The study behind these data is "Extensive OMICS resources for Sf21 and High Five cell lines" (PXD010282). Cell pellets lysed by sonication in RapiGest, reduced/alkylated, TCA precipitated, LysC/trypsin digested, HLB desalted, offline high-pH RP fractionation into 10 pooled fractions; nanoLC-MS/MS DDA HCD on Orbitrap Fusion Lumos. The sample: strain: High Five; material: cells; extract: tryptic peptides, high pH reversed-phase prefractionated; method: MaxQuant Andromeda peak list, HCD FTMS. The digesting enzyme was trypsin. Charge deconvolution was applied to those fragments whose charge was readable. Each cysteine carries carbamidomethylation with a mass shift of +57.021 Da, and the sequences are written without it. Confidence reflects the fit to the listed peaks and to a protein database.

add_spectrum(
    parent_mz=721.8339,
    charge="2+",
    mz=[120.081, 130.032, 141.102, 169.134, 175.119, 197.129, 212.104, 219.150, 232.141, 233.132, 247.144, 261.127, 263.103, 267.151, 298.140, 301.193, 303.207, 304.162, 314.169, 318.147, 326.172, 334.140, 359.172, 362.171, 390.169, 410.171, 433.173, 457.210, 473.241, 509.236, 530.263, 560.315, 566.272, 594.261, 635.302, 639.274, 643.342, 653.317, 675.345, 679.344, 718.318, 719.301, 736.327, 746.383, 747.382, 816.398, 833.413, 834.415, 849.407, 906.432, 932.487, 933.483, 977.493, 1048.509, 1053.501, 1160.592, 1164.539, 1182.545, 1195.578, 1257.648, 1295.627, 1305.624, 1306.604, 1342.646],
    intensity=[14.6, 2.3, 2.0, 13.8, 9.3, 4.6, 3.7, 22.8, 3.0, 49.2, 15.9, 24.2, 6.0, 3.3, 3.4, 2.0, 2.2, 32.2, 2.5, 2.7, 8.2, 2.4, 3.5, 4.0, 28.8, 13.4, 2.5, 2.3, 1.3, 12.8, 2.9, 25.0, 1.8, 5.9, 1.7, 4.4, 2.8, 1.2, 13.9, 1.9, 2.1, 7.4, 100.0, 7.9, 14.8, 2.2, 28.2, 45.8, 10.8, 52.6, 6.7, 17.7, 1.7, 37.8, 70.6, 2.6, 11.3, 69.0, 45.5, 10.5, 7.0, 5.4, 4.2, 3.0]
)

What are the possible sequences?
M(+15.99)IEFGLPGYDER
Estimated confidence: almost certain, 99%

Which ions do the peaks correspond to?
y6: 736.33
y9: 1053.50
y10: 1182.55
y8: 906.43
a2: 233.13
y2: 304.16
b3: 390.17
b2: 261.13
immonium F: 120.08
y10-18: 1164.54
y7: 849.41
y1: 175.12
b3-64: 326.17
y6-17: 719.30
y11: 1295.63
b5: 594.26
b2-64: 197.13
y5: 639.27
a3: 362.17
b5-64: 530.26
b6-64: 643.34
internal PGY: 318.15
internal PGYD: 433.17
internal EFG: 334.14
y6-18: 718.32
b4-64: 473.24

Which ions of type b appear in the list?
b2, b3 and b5.

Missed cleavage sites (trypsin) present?
None.